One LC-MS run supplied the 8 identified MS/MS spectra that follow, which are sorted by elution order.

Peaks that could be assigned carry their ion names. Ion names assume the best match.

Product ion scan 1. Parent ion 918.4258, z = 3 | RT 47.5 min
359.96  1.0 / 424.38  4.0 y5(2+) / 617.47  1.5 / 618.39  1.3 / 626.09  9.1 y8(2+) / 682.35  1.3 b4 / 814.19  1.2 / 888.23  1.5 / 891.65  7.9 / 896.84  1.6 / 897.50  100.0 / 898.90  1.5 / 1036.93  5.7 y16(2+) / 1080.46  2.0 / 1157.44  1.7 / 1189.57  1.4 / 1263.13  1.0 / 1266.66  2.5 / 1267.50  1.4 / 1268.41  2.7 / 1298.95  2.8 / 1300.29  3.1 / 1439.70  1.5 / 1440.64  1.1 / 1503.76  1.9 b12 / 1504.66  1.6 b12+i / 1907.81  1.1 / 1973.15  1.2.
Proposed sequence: (+229.16)-FAM(+15.99)SPSNFSSSDC(+57.02)QDEEGRK(+229.16) [0.90]
Molecular formula: C108[13C]8H179N29[15N]2O42S2; Mass error: +3.0 ppm; Intensity explained: 14%; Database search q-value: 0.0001; Residues the ladder does not order: F1-S4, P5-D12, C13-D15, E16-K20

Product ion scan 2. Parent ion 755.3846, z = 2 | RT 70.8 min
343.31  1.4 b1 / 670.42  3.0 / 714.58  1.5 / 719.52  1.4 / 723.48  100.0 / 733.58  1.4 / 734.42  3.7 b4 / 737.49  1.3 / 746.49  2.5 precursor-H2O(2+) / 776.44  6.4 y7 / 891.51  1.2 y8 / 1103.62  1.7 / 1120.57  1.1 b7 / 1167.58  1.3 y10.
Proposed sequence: (+229.16)-IM(+15.99)EDC(+57.02)LLGGTR [0.90]
Molecular formula: C59[13C]4H109N16[15N]O21S2; Mass error: +1.1 ppm; Intensity explained: 14%; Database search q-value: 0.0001; Residues the ladder does not order: M2-E3, C5-L7, G8-R11

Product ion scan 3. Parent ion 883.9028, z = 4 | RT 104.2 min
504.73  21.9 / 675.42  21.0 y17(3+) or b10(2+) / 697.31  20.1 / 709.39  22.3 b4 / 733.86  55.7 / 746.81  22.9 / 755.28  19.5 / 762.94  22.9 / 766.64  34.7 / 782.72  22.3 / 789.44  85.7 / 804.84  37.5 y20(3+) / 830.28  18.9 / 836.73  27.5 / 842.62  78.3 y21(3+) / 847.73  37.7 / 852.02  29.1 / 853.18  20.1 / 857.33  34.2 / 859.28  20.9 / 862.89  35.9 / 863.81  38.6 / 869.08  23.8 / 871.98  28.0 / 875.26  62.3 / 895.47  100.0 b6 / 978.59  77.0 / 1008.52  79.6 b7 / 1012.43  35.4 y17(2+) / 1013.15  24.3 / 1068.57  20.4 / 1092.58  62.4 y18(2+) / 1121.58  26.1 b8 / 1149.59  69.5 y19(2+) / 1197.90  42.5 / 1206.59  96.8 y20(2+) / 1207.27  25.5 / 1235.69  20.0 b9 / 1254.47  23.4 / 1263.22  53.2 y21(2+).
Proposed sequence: (+229.16)-NDYSGEILNNC(+57.02)C(+57.02)VM(+15.99)EYHQATGTLSAHFR [0.90]
Molecular formula: C146[13C]4H227N42[15N]O50S3; Mass error: +0.3 ppm; Intensity explained: 44%; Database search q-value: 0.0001; Residues the ladder does not order: N1-S4, G5-E6, C12-R28

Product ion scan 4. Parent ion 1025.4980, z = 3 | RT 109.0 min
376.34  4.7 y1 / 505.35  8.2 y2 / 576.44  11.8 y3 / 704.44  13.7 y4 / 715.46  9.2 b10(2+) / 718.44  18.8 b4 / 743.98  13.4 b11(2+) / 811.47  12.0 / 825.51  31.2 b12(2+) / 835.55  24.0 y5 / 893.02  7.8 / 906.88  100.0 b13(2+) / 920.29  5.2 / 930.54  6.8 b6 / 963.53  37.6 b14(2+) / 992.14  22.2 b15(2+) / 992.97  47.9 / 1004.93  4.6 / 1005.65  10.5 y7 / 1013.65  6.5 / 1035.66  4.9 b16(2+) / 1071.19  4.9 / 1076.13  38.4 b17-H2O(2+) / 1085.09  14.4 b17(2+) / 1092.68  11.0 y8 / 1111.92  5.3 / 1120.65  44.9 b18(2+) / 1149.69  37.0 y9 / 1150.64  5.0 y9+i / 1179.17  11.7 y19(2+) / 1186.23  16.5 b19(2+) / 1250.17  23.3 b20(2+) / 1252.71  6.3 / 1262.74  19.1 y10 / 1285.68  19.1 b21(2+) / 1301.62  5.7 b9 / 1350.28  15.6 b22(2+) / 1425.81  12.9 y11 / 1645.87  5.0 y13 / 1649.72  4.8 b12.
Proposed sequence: (+229.16)-YMGHPDQNEQGYYLGSVAMQAEK(+229.16) [0.99]
Molecular formula: C129[13C]8H206N32[15N]2O42S2; Mass error: +1.4 ppm; Intensity explained: 86%; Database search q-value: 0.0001; Residues the ladder does not order: Y1-H4, P5-D6, Q7-E9

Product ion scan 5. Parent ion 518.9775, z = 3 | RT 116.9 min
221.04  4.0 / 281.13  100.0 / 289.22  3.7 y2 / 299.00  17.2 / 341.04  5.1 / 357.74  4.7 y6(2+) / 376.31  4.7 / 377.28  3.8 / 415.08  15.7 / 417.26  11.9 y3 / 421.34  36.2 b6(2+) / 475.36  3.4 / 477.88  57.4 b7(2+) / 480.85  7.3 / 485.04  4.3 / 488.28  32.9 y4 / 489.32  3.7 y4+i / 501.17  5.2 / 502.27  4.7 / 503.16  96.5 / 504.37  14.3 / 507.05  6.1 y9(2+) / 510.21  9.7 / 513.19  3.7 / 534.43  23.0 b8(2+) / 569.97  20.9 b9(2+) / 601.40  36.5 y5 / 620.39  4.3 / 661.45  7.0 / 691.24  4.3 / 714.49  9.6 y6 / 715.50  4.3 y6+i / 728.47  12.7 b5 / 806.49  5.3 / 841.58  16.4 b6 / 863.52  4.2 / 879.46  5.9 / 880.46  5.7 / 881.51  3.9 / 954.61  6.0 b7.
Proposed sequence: (+229.16)-LAEANLLLAQNR [0.99]
Molecular formula: C65[13C]4H120N19[15N]O20; Mass error: +0.9 ppm; Intensity explained: 46%; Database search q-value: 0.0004; Residues the ladder does not order: L1-E3, A4-N5, N11-R12

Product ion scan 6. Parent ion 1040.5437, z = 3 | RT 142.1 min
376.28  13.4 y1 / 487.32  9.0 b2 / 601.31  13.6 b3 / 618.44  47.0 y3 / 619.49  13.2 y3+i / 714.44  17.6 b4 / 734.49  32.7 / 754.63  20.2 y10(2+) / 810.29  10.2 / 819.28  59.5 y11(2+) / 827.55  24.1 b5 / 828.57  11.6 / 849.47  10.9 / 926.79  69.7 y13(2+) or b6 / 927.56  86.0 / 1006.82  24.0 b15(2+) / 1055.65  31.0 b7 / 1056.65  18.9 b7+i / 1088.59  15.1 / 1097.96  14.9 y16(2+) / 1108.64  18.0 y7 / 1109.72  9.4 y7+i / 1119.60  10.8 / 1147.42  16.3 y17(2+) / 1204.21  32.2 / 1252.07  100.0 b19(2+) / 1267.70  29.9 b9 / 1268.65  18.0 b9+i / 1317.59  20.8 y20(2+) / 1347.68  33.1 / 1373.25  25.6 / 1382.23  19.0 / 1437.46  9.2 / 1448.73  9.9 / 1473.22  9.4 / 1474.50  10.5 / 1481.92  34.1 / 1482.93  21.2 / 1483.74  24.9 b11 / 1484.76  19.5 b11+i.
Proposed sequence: (+229.16)-QENILVEPDTDEQRDYVIDLEK(+229.16) [0.99]
Molecular formula: C130[13C]8H221N31[15N]2O48; Mass error: +0.5 ppm; Intensity explained: 62%; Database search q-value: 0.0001; Residues the ladder does not order: Q1-E2, P8-D9, T10-D11, Q13-D15, Y16-D19, L20-E21

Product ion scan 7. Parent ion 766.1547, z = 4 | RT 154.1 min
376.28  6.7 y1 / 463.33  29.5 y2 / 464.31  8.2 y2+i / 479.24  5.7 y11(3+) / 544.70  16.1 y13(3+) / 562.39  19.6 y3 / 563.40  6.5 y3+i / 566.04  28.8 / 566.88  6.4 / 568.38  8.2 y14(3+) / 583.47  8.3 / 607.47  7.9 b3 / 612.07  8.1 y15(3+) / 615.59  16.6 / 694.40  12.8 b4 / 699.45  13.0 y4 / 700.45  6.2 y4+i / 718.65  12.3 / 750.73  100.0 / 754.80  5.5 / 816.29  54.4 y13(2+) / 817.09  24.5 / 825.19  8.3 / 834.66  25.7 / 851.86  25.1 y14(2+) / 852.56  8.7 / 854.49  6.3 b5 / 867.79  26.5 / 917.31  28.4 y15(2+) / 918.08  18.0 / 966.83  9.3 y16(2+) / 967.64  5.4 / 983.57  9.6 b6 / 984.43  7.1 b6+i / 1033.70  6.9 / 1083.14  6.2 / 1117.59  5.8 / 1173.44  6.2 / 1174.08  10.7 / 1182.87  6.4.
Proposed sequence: (+229.16)-YITSC(+57.02)EM(+15.99)VMAPVHEAVVSLHVSK(+229.16) [0.95]; else (+229.16)-YITSC(+57.02)EMVM(+15.99)APVHEAVVSLHVSK(+229.16) [0.05]
The site of the modification is ambiguous.
Molecular formula: C129[13C]8H223N31[15N]2O39S3; Mass error: +1.5 ppm; Intensity explained: 46%; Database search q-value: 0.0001; Residues the ladder does not order: Y1-T3, P11-V12, H13-L19

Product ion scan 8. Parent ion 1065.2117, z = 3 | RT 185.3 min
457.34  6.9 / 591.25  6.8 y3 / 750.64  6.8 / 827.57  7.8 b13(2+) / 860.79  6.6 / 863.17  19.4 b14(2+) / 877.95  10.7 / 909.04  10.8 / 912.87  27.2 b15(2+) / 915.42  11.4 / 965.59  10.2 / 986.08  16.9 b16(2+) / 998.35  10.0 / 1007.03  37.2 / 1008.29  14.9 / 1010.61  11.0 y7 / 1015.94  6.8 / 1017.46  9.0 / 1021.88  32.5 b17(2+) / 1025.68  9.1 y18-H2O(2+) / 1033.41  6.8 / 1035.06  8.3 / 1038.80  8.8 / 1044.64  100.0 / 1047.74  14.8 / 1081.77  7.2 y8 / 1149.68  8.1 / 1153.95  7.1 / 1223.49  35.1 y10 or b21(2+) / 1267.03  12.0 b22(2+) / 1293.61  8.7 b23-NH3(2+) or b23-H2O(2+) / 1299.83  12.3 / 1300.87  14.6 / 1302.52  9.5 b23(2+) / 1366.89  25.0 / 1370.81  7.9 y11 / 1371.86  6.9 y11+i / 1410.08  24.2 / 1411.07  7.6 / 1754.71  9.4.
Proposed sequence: (+229.16)-QSLDSHDNVEVEAAVFAAANFSAQSK(+229.16) [0.90]
Molecular formula: C133[13C]8H219N35[15N]2O47; Mass error: +1.2 ppm; Intensity explained: 36%; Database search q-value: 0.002; Residues the ladder does not order: Q1-A13, N20-S22, Q24-K26

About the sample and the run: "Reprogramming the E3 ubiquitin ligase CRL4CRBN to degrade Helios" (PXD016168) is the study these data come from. The specimen is from Homo sapiens. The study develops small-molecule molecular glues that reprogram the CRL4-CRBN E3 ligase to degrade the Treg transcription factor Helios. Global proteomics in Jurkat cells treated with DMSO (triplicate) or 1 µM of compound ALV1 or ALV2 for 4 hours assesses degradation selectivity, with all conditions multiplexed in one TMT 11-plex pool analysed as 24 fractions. Experimental condition: run type: fraction series; strain: Jurkat; material: cells; health: T-cell acute lymphoblastic leukemia cell line; time: 4 hours; tmt channels: vehicle (DMSO) x3, ALV1 1 µM, ALV2 1 µM; fraction: 8. Proteolytic enzyme: trypsin. Tandem mass spectra were obtained on Orbitrap Fusion Lumos by means of CID fragmentation. Fragments were measured at unit resolution, so match them within 0.5 m/z.